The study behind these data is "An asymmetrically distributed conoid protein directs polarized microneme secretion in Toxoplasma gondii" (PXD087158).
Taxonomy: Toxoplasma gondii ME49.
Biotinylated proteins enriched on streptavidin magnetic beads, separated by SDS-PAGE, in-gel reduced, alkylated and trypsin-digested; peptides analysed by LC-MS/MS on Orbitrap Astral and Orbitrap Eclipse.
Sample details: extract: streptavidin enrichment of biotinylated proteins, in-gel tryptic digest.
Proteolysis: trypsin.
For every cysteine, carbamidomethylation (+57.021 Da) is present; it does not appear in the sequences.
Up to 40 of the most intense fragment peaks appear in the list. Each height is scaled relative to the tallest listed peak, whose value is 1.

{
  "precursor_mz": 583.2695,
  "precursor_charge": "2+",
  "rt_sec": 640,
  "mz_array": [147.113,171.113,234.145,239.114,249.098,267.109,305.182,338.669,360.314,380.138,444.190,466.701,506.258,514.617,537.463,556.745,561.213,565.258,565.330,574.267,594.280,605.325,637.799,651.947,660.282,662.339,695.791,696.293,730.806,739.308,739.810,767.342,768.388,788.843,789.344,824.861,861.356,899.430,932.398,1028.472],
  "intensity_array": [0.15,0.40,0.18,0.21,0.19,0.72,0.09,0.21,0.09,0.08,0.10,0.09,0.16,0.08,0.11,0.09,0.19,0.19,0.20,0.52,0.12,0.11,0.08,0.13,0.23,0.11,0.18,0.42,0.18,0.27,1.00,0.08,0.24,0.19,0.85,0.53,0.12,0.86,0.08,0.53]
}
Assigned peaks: y1 = 147.11 | y2 = 234.15 | y3 = 305.18 | y5 = 506.26 | y6 = 605.33 | y7 = 768.39 | y8 = 899.43 | y9 = 1028.47 | b2 = 267.11 | b4 = 561.21 | b5 = 660.28 | b7 = 861.36 | b8 = 932.40 | b8++ = 466.70 | b2-H2O = 249.10 | b3-H2O = 380.14 | a2 = 239.11 | precursor-H2O++ = 574.27
Proposed peptide: HEMYVSNASK
Assignment confidence: high
Intensity explained: 46% | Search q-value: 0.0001 | Taxon: Toxoplasma gondii | Order taken from the database: S6-N7